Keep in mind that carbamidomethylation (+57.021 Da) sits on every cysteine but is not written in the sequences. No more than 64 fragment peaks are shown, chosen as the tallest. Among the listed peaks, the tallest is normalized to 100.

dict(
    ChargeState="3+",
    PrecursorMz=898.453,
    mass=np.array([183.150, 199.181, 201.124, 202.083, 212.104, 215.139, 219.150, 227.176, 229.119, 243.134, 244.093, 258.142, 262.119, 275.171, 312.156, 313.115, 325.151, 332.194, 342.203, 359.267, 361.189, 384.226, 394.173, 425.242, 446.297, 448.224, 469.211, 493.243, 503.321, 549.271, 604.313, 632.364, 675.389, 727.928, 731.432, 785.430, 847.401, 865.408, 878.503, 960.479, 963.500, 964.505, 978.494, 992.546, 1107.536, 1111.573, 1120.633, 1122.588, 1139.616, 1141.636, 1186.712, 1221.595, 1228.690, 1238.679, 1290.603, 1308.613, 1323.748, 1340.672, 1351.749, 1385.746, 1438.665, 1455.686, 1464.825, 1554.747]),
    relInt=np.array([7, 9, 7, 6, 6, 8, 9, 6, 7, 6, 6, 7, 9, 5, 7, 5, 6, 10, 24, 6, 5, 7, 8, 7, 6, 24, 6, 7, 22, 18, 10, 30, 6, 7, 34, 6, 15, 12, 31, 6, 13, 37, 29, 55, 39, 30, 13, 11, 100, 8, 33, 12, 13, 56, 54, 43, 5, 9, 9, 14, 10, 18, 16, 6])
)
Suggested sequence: KFEAQSSSIENSFVFNFVEGSLVK (secure)
Mods: none
Molecular formula: C123H185N29O39
Explained intensity: 65%
Backbone bonds with an ion: 14 of 23
Source protein: Midasin (MDN1, Q12019)
Species: Saccharomyces cerevisiae
Precursor neutral mass: 2692.337 Da
Peak annotations:
m/z 1139.616: y10
m/z 1238.679: y11
m/z 992.546: y9
m/z 1290.603: b12-H2O
m/z 1308.613: b12
m/z 1107.536: b10
m/z 731.432: y7
m/z 878.503: y8
m/z 632.364: y6
m/z 978.494: b9
m/z 448.224: NSFV internal
m/z 503.321: y5
m/z 1455.686: b13
m/z 847.401: b8-H2O
m/z 1385.746: y12
m/z 865.408: b8
m/z 1122.588: y10-NH3
m/z 604.313: b5
m/z 1438.665: b13-NH3
m/z 262.119: FN internal
m/z 215.139: y4-NH3 2+
m/z 229.119: VE internal
m/z 201.124: SI internal
m/z 446.297: y4
m/z 359.267: y3
m/z 243.134: IE internal
m/z 244.093: EN internal
m/z 202.083: NS internal
m/z 1554.747: b14
m/z 960.479: b9-H2O
m/z 361.189: VFN internal

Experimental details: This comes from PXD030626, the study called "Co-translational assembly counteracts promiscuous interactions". Organism(s): Saccharomyces cerevisiae. Recorded for this sample: material: affinity pull-down eluate. The digestion used trypsin. Mass spectrometer used: Orbitrap Fusion Lumos. Peaks come from MaxQuant's processed lists, in which most multiply charged fragments are given as 1+.